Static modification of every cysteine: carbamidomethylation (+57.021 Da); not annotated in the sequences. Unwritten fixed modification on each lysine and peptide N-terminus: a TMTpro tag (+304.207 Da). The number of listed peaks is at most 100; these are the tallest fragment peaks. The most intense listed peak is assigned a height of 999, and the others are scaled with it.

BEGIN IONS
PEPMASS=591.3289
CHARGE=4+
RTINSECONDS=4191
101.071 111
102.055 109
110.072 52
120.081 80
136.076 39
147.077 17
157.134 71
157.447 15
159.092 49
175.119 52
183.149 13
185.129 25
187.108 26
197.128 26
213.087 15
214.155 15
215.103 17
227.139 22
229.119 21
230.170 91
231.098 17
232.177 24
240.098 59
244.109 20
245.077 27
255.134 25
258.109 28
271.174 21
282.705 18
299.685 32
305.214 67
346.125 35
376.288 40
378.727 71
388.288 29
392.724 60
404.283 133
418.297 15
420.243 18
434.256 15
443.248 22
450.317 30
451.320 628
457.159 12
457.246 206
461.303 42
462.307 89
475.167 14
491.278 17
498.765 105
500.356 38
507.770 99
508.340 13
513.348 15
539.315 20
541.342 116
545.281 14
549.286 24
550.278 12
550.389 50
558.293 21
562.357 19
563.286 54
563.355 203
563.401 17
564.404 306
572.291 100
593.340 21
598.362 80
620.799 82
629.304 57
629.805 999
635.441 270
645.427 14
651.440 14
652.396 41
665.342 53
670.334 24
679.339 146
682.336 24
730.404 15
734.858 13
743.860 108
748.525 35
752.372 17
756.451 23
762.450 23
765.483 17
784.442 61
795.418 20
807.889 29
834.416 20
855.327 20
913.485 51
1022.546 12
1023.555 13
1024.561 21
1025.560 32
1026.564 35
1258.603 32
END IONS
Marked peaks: y1 at 451.320, y2 at 564.404, y2 2+ at 282.705, y3 at 635.441, y4 at 748.525, b1 at 404.283, b2 at 541.342, b2 2+ at 271.174, b3 at 598.362, b3 2+ at 299.685, b4 at 784.442, b4 2+ at 392.724, b5 at 913.485, b5 2+ at 457.246, b6 2+ at 507.770, b7 2+ at 572.291, b8 at 1258.603, b8 2+ at 629.805, b9 2+ at 679.339, b10 2+ at 743.860, b11 2+ at 807.889, b6-H2O 2+ at 498.765, b7-H2O 2+ at 563.286, b8-H2O 2+ at 620.799, b9-H2O 2+ at 670.334, b10-H2O 2+ at 734.858, a1 at 376.288, a2 at 513.348, a4 at 756.451, IA-CO internal at 157.134, IA internal at 185.129, DV-CO internal at 187.108, ET-H2O internal at 213.087, DV internal at 215.103, VE internal at 229.119, ET internal at 231.098, EQ-H2O internal at 240.098, GW internal at 244.109, ED internal at 245.077, EQ internal at 258.109, TED internal at 346.125, ETED internal at 475.167, immonium Q at 101.071, immonium E at 102.055, immonium H at 110.072, immonium W at 159.092, whole tag at 305.214
Peptide: VHGWETEDVEQIAIK
P(correct): 0.99
Alternative assignments: none
Modifications: only the fixed ones
Formula: C94[13C]14H170N22[15N]4O32
Monoisotopic mass: 2361.2826 Da
Mass error: +1.7 ppm
Share of listed intensity explained: 73%
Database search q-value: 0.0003
Precursor neutral mass: 2361.286 Da

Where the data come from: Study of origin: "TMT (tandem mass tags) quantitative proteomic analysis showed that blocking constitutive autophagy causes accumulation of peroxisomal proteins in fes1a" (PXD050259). Taxon: Arabidopsis thaliana. Conditions of this sample: material: seedlings; medium: MS solid medium. Digested with trypsin. How were the spectra acquired? On Q Exactive HF, using HCD.